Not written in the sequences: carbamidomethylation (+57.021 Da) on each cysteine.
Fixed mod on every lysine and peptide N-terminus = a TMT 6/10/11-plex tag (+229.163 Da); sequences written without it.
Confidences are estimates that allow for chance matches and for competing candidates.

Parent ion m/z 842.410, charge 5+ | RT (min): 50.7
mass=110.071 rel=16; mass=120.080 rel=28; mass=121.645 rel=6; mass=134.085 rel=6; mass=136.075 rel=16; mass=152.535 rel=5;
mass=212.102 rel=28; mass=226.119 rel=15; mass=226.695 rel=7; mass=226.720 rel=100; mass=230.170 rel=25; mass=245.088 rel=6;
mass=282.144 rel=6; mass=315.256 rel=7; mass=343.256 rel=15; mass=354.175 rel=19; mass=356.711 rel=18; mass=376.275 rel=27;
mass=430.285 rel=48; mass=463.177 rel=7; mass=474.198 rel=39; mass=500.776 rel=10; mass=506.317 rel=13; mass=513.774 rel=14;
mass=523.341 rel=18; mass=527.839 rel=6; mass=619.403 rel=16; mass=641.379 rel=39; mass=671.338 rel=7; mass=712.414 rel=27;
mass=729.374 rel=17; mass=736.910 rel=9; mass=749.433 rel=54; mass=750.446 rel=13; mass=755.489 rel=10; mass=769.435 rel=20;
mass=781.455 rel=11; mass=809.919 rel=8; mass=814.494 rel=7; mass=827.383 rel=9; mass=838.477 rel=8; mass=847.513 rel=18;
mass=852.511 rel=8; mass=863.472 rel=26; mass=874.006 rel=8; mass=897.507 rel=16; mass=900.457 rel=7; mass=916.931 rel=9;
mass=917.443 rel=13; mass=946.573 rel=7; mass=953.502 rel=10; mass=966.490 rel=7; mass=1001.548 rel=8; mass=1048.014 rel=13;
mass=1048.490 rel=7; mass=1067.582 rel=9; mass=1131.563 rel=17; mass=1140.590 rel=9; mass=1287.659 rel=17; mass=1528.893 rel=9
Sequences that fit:
  SIPNAGQEGGFPNFDPQQYVNTMQQVMHNPEFK: 0.99
Modified residues: only the fixed ones | Elemental formula: C181[13C]8H281N47[15N]2O56S2 | Share of listed intensity explained: 60% | Cleavages seen: 16 of 32 | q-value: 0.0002 | Order not shown by the fragments: S1-I2, P3-N4, E8-G10, P12-Q18, N21-V26, P30-E31
Peak annotations:
| m/z | ion |
|---|---|
| 376.275 | y1 |
| 523.341 | y2 |
| 749.433 | y4 |
| 863.472 | y5 |
| 500.776 | y6 2+ |
| 1131.563 | y7 |
| 916.931 | y13 2+ |
| 966.490 | y14 2+ |
| 1048.014 | y15 2+ |
| 430.285 | b2 |
| 641.379 | b4 |
| 712.414 | b5 |
| 769.435 | b6 |
| 897.507 | b7 |
| 1140.590 | b10 |
| 1287.659 | b11 |
| 506.317 | y2-NH3 |
| 671.338 | y9-NH3 2+ |
| 212.102 | internal PN |
| 226.119 | internal PQ |
| 354.175 | internal PQQ |
| 474.198 | internal PNFD |
| 110.071 | Imm-H |
| 120.080 | Imm-F |
| 136.075 | Imm-Y |
| 230.170 | whole tag |
| 750.446 | y4 M+1 |
| 917.443 | y13 2+ M+1 |
Likely interfering peptide: LYIIDVFSEK/2 at m/z 843.00, with b3 619.403, y5 838.477, b5 847.513, b6 946.573, y6 953.502

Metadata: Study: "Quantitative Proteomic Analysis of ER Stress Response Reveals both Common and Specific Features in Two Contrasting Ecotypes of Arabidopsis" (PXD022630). The sample derives from Arabidopsis thaliana. The sample: material: whole seedlings. Proteins were cut into peptides with trypsin. For these measurements the instrument was Q Exactive and fragmentation was done by HCD.